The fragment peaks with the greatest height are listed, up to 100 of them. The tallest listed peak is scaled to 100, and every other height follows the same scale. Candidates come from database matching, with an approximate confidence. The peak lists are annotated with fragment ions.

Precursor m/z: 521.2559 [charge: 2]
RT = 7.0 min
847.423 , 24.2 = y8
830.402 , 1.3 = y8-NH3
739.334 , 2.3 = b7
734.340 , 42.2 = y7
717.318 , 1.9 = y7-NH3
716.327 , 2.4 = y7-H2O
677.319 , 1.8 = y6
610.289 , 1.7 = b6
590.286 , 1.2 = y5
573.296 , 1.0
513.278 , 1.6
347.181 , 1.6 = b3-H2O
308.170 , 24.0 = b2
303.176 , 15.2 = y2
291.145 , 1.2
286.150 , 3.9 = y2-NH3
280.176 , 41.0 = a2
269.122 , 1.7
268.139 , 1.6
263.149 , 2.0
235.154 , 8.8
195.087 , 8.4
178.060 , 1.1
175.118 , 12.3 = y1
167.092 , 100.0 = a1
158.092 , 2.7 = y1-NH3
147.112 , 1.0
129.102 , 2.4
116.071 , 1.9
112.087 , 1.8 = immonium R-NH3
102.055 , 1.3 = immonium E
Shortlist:
1. H[Carbamidomethyl]IGSSAEQR [likely, 75%]
2. [Carbamidomethyl]-HIGSSAEQR [unlikely, 15%]
Same sequence; the site is what is uncertain.
Precursor neutral mass: 1040.497 Da

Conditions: Cleavage enzyme: trypsin. Spectra were recorded on Q Exactive HF using HCD fragmentation.